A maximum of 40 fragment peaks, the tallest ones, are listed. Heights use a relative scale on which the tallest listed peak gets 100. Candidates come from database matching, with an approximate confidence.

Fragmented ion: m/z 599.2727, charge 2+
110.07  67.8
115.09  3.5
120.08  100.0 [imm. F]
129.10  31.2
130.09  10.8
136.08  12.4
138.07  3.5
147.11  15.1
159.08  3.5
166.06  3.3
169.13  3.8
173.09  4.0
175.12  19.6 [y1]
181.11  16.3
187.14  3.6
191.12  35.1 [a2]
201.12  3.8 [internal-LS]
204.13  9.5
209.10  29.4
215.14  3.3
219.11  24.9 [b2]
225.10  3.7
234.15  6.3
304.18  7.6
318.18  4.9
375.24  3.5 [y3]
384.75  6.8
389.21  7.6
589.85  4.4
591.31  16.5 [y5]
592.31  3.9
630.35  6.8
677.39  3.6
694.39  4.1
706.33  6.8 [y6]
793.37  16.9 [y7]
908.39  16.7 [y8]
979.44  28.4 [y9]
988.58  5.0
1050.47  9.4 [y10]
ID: FAADSDSELSR (confidence 99%)
Modified residues: none
Molecular formula: C49H76N14O21
Intensity explained: 50%
Bonds covered: 8 of 10
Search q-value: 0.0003
Measured neutral mass: 1196.531 Da
Order not fixed by the main ion series: S7-E8, L9-S10

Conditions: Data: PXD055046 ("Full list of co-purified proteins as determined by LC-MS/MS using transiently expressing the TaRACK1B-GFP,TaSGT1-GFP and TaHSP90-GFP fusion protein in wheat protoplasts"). The sample was sourced from Triticum aestivum. Conditions of this sample: material: protoplasts; genotype: transient expression of TaSGT1-GFP; treatment: bait TaSGT1-GFP; time: 16 h after transfection; extract: immunoprecipitation eluate. The proteins had been digested by trypsin. MS2 fragmentation method: HCD.